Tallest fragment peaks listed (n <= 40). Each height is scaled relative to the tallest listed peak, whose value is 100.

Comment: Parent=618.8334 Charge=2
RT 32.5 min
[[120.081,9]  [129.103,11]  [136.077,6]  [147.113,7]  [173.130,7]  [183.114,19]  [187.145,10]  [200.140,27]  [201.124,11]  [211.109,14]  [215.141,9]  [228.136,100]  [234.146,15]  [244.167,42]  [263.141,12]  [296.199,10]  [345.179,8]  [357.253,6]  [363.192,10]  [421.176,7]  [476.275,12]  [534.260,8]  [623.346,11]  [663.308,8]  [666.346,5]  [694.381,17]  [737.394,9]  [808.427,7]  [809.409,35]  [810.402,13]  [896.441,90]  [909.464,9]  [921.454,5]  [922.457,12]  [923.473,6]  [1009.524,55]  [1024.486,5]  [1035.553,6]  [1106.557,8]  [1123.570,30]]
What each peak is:
120.08: Imm-F
129.10: y1-18
147.11: y1
173.13: int(IS-28)
183.11: int(IS-18)
200.14: a2
201.12: int(IS)
211.11: b2-17
228.14: b2
234.15: y2
345.18: y3-18
363.19: y3
421.18: int(SDAF)
476.28: y4
623.35: y5
694.38: y6
809.41: y7
896.44: y8
1009.52: y9
1123.57: y10
Top hit: INISDAFLESK 99%
Modified residues: none
Molecular formula: C55H89N13O19
Order not fixed by the main ion series: none

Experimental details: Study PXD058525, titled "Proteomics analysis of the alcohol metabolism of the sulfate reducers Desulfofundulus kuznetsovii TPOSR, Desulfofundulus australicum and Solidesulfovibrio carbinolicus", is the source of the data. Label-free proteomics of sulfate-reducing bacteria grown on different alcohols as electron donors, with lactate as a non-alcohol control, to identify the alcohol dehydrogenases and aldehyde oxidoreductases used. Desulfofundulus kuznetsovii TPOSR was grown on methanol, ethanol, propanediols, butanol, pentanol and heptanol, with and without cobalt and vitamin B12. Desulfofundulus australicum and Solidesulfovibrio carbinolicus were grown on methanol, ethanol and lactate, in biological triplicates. Conditions of this sample: material: cells; genotype: wild type; treatment: electron donor: methanol; dose: 20 mM; medium: sulfate basal medium with cobalt and vitamin B12; time: mid-exponential phase. Protease for the digest: trypsin. The instrument in this experiment was Orbitrap Exploris 480; ions were fragmented by HCD.